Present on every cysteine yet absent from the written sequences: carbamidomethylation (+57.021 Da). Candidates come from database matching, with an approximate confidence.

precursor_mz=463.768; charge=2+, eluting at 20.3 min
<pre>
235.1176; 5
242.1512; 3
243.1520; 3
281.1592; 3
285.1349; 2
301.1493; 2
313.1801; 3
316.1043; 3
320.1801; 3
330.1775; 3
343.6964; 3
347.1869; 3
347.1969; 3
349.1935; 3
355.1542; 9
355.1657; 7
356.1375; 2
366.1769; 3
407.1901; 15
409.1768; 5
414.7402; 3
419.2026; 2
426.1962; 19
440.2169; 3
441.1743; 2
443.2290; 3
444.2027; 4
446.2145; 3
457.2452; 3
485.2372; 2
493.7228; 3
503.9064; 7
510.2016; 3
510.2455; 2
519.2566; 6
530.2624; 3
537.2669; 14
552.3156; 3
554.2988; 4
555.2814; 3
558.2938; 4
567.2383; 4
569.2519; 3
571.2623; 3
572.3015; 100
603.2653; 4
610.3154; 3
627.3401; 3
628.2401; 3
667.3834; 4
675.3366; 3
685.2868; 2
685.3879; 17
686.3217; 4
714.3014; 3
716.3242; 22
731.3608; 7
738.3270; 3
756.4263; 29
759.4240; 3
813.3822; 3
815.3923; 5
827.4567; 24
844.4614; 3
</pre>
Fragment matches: 242.1512: b3 | 347.1969: y3 | 426.1962: internal-PQEA | 457.2452: y4-H2O | 554.2988: y5-H2O | 555.2814: y5-NH3 | 572.3015: y5 | 667.3834: y6-H2O | 685.3879: y6 | 756.4263: y7 | 827.4567: y8
Call: VAALPQEAK (prob. 0.99)
Modifications: none; Theoretical neutral mass: 925.5233 Da; Explained intensity: 48%; Bond coverage: 5 of 8; Precursor neutral mass: 925.521 Da

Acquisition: The specimen is from Caulobacter vibrioides NA1000. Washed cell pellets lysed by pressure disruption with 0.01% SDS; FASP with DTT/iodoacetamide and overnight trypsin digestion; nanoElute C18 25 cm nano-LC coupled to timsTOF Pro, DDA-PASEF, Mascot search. Recorded for this sample: strain: NA1000; material: whole cells. The digestion used trypsin. The instrument used was timsTOF Pro.